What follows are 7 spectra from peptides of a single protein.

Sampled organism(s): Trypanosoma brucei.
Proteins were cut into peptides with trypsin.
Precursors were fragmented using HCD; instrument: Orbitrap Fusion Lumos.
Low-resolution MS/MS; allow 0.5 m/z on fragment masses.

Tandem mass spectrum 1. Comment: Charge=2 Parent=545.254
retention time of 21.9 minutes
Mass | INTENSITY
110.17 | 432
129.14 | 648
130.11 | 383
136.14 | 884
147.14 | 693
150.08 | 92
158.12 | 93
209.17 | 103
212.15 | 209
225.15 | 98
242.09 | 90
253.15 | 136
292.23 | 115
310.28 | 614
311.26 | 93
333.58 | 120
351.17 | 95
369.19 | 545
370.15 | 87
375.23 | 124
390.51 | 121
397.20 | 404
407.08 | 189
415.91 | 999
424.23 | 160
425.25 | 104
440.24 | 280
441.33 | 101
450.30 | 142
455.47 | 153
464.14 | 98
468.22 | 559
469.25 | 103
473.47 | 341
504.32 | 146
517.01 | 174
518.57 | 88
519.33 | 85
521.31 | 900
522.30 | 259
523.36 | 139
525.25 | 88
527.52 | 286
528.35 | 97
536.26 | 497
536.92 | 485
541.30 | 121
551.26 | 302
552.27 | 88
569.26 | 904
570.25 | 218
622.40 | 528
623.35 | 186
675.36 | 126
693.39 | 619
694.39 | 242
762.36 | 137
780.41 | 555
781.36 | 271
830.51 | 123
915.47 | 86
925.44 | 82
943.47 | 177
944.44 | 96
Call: GSDHATPNYK
Chance of being right: 0.99
Annotated peaks:
415.91: y7++
569.26: b6+
521.31: y4+
136.14: immonium Y
147.14: y1+
129.14: y1-H2O+
693.39: y6+
310.28: y2+
468.22: b5+
780.41: b8+
369.19: a4+
622.40: y5+
536.26: prec-H2O++
110.17: immonium H
397.20: b4+
473.47: y8++
551.26: b6-H2O+
440.24: a5+
781.36: b8+ M+1
522.30: y4+ M+1
694.39: y6+ M+1
570.25: b6+ M+1
623.35: y5+ M+1
943.47: b9+
517.01: y9++
424.23: y3+
504.32: y4-NH3+
450.30: b5-H2O+
762.36: b8-H2O+
675.36: y6-H2O+
830.51: y7+
541.30: a6+
292.23: y2-H2O+
469.25: b5+ M+1
944.44: b9+ M+1
242.09: b3-H2O+
552.27: b6-H2O+ M+1
915.47: a9+
925.44: b9-H2O+

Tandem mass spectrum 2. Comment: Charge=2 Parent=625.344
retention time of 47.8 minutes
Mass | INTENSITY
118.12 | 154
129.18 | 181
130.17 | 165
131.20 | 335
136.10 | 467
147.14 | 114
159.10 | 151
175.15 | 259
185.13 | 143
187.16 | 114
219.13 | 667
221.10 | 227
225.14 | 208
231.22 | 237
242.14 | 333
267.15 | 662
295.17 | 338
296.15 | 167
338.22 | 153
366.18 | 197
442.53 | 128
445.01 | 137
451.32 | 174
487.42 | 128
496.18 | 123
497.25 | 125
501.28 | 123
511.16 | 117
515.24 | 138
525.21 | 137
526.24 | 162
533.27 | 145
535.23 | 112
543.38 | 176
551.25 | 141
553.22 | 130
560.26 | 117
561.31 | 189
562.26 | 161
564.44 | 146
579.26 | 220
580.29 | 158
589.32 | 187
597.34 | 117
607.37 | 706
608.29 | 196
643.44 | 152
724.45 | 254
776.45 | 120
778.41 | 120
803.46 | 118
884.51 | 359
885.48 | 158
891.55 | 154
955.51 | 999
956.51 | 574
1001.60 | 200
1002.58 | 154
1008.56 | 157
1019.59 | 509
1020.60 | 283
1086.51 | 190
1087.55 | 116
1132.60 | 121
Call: IQVEHPVSELV
Chance of being right: 0.99
Annotated peaks:
607.37: b5+
1019.59: b9+
242.14: b2+
1020.60: b9+ M+1
231.22: y2+
225.14: b2-NH3+
1001.60: b9-H2O+
608.29: b5+ M+1
589.32: b5-H2O+
1008.56: y9+
118.12: y1+
891.55: y8-H2O+
643.44: y6+
1132.60: b10+
803.46: b7+

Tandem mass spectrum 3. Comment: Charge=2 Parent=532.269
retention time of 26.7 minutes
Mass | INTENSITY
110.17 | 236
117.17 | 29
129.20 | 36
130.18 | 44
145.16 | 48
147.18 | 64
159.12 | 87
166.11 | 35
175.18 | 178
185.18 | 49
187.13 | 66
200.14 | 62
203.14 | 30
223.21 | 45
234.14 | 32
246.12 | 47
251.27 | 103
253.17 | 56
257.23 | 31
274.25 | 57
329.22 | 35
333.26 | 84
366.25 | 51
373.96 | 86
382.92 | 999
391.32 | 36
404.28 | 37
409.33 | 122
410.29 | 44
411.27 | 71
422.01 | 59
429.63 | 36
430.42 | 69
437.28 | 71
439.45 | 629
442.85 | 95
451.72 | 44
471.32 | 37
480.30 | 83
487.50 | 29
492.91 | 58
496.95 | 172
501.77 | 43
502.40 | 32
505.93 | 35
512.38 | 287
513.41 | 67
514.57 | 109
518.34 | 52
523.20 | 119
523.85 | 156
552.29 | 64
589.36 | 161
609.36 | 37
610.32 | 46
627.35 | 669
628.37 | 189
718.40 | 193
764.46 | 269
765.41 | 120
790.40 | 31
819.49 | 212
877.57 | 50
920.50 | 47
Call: ADLHDTHVR
Chance of being right: 0.99
Annotated peaks:
382.92: y6++
627.35: y5+
439.45: y7++
512.38: y4+
764.46: y6+
110.17: immonium H
628.37: y5+ M+1
175.18: y1+
496.95: y8++
765.41: y6+ M+1
523.20: prec-H2O++
159.12: a2+
373.96: y6-H2O++
411.27: y3+
437.28: b4+
513.41: y4+ M+1
187.13: b2+
552.29: b5+
274.25: y2+
877.57: y7+
610.32: y5-NH3+
609.36: y5-H2O+
790.40: b7+

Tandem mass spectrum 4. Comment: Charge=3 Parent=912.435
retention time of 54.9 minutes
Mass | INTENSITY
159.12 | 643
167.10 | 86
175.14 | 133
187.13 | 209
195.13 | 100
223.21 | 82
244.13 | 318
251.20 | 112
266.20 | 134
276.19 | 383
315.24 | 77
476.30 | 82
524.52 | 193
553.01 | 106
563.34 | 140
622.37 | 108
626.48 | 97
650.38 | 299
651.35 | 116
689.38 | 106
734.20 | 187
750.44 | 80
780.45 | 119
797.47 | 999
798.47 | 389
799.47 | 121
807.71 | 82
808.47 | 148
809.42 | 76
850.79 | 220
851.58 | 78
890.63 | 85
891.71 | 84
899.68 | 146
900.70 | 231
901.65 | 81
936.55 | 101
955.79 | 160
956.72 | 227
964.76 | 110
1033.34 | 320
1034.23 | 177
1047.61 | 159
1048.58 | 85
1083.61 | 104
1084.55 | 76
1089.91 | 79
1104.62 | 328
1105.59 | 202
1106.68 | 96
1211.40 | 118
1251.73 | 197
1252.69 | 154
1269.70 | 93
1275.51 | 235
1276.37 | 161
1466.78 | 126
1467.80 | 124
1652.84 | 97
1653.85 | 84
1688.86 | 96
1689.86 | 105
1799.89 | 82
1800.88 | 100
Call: SVGAGGEIHQFADSQFGHIFSSAETR
Chance of being right: 0.99
Annotated peaks:
797.47: y7+
159.12: a2+
798.47: y7+ M+1
276.19: y2+
1104.62: y10+
1033.34: y18++
244.13: b3+
650.38: y6+
1275.51: y24++
900.70: y16++
850.79: y24+++
187.13: b2+
1105.59: y10+ M+1
1251.73: y11+
524.52: y9++
734.20: y13++ or b15-H2O++
1047.61: y9+
1252.69: y11+ M+1
808.47: b9+
563.34: y5+
175.14: y1+
1466.78: y13+
1467.80: y13+ M+1
780.45: y7-NH3+ or a9+
1211.40: y22++
651.35: y6+ M+1
964.76: y17++
689.38: y18+++
553.01: y10++
1689.86: b17+ M+1
1083.61: b11+
936.55: b10+
1800.88: y16+ M+1
1652.84: y15+
626.48: b13-H2O++ or y11++
1688.86: b17+
1269.70: b13+
1048.58: y9+ M+1
1653.85: y15+ M+1
476.30: y4+
1799.89: y16+
1089.91: y19++
315.24: b4+
809.42: b9+ M+1
1084.55: b11+ M+1

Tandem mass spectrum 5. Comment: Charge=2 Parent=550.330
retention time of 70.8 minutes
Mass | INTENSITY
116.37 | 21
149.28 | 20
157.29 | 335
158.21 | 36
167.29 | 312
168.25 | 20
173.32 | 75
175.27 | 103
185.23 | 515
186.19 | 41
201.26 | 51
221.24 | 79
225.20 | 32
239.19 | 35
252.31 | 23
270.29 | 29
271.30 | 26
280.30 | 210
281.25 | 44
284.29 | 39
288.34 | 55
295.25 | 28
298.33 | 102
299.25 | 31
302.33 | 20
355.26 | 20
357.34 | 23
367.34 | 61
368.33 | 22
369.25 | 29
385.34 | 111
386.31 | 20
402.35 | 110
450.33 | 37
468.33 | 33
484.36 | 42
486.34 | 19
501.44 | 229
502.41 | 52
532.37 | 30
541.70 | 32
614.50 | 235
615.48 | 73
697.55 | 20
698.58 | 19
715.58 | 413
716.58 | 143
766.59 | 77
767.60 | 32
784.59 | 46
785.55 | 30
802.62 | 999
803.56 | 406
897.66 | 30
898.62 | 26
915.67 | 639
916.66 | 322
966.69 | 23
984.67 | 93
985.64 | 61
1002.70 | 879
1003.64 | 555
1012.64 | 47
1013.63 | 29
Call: PSLSTLVNLR
Chance of being right: 0.99
Annotated peaks:
802.62: y7+
1002.70: y9+
915.67: y8+
1003.64: y9+ M+1
185.23: b2+
715.58: y6+
803.56: y7+ M+1
157.29: a2+
916.66: y8+ M+1
167.29: b2-H2O+
614.50: y5+
501.44: y4+
280.30: b3-H2O+
716.58: y6+ M+1
385.34: b4+
402.35: y3+
175.27: y1+
298.33: b3+
984.67: y9-H2O+
615.48: y5+ M+1
367.34: b4-H2O+
288.34: y2+
502.41: y4+ M+1
484.36: y4-NH3+
468.33: b5-H2O+
357.34: a4+
697.55: y6-H2O+
386.31: b4+ M+1
486.34: b5+

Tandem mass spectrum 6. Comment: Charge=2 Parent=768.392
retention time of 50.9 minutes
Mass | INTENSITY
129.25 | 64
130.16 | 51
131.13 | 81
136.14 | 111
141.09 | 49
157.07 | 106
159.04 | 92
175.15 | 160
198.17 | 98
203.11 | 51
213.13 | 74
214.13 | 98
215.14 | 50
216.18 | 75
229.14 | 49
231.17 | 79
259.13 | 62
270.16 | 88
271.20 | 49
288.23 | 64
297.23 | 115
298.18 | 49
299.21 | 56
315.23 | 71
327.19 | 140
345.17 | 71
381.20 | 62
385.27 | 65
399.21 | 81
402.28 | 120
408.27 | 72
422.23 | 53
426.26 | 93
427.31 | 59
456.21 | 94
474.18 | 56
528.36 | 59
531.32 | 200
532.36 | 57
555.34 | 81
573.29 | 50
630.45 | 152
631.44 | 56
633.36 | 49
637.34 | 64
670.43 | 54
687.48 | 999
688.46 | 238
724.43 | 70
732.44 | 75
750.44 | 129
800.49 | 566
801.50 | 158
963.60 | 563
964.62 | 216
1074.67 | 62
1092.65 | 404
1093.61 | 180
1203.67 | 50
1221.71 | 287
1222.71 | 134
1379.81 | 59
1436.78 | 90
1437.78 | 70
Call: VGGTEEYLGVENLR
Chance of being right: 0.99
Annotated peaks:
687.48: y6+
800.49: y7+
963.60: y8+
1092.65: y9+
1221.71: y10+
688.46: y6+ M+1
964.62: y8+ M+1
531.32: y4+
1093.61: y9+ M+1
175.15: y1+
801.50: y7+ M+1
630.45: y5+
1222.71: y10+ M+1
402.28: y3+
297.23: b4-H2O+
136.14: immonium Y
157.07: b2+
214.13: b3+
426.26: b5-H2O+
1436.78: y13+
270.16: y2-H2O+
555.34: b6-H2O+
315.23: b4+
1437.78: y13+ M+1
385.27: y3-NH3+
129.25: a2+
288.23: y2+
1074.67: y9-H2O+
1379.81: y12+
532.36: y4+ M+1
631.44: y5+ M+1
670.43: y6-NH3+
1203.67: y10-H2O+
573.29: b6+

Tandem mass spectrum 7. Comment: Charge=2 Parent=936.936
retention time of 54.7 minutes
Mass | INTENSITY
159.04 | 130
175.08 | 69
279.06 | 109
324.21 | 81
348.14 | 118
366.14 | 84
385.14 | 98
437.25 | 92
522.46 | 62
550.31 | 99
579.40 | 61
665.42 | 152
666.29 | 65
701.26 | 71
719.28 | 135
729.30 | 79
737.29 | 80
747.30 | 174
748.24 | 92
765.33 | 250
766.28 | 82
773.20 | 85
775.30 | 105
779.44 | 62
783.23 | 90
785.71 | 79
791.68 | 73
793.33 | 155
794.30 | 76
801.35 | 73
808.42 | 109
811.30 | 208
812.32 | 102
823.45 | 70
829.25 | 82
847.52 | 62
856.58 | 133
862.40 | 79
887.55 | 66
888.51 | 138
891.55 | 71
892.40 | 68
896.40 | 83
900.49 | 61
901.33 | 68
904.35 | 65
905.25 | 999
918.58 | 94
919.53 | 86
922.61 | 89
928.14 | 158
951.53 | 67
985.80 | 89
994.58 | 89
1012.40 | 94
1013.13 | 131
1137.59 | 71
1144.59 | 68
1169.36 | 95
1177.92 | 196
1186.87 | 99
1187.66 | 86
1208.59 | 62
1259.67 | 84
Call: PPELLDAADKEDQM[Oxidation]ER
Chance of being right: 0.99
Annotated peaks:
928.14: prec-H2O++
665.42: b6+
888.51: y15++
775.30: y13++
550.31: b5+
437.25: b4+
922.61: b9+
324.21: b3+
1137.59: y9+
823.45: y6+
175.08: y1+
951.53: y7+
666.29: b6+ M+1
904.35: b9-H2O+
779.44: a8+
1208.59: y10+
522.46: a5+
579.40: y4+

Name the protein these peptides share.
Acetyl-CoA carboxylase, putative (Tb08.10K10.720, Q57YR7).